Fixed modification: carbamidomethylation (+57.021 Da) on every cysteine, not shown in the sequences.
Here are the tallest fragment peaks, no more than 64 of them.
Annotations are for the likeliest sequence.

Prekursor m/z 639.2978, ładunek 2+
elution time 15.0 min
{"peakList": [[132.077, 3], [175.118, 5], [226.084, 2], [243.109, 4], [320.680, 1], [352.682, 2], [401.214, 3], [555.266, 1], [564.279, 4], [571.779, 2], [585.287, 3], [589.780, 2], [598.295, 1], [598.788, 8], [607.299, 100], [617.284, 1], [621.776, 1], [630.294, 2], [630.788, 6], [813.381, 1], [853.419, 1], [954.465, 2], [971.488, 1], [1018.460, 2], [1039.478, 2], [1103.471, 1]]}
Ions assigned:
| m/z | ion |
|---|---|
| 607.299 | p-CH4SO 2+ |
| 630.788 | p-NH3 2+ |
| 175.118 | y1 |
| 243.109 | b2 |
| 401.214 | y3 |
| 1039.478 | b9-CH4SO |
| 226.084 | b2-NH3 |
| 352.682 | y5 2+ |
| 1018.460 | y8-NH3 |
| 630.294 | p-H2O 2+ |
| 320.680 | y5-CH4SO 2+ |
| 971.488 | y8-CH4SO |
| 813.381 | b7-CH4SO |
| 1103.471 | b9 |
Call: NQTTEM(+15.99)RPER (confidence 0.90)
PTMs: oxidation on M6; Chemical formula: C49H84N18O20S; Theoretical neutral mass: 1276.5830 Da; Error: -1.5 ppm; Matched intensity: 82%; Cleavages seen: 4 of 9; Protein match: Cornulin (CRNN, Q9UBG3); Location: 201-210; Order not shown by the fragments: N1-Q2, T3-E5, M6-R7, P8-E9

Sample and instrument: Sample origin: Homo sapiens. Sample conditions: material: saliva. Enzymatic digestion was performed using trypsin. The peptides were measured on Q Exactive.